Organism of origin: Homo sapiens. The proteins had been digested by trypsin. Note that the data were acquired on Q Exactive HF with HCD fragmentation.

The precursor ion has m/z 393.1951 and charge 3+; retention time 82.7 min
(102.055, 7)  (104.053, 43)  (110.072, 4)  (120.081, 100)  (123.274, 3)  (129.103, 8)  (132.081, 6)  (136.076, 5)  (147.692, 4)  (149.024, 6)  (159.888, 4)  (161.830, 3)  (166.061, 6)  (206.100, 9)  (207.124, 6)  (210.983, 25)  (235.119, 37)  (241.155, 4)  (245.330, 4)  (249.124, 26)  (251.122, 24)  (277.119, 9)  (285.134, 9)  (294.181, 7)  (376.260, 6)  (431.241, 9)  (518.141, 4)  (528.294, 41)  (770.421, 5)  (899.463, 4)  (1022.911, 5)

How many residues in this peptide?
Peptide length = 9 residues.

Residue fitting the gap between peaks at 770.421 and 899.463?
The separation is 129.042, consistent with glutamate (E) at residue mass 129.043.

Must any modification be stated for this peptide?
None to report.

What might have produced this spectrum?
MFEELPHFK (confidence 99%)

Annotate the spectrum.
- 120.081: Imm-F
- 104.053: Imm-M
- 528.294: y4+
- 235.119: internal-PH
- 249.124: internal-FE-CO
- 251.122: a2+
- 277.119: internal-FE
- 431.241: y3+
- 285.134: internal-HF
- 129.103: y1-H2O+
- 294.181: y2+
- 102.055: Imm-E
- 207.124: internal-PH-CO
- 770.421: y6+
- 110.072: Imm-H
- 899.463: y7+

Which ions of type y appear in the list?
y2, y3, y4, y6 and y7.

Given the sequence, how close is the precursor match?
Calc. m/z 393.1952, error -0.3 ppm.

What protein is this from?
Chordin-like protein 1 (CHRDL1, Q9BU40), residues 398 to 406.

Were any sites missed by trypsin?
Missed sites: 0.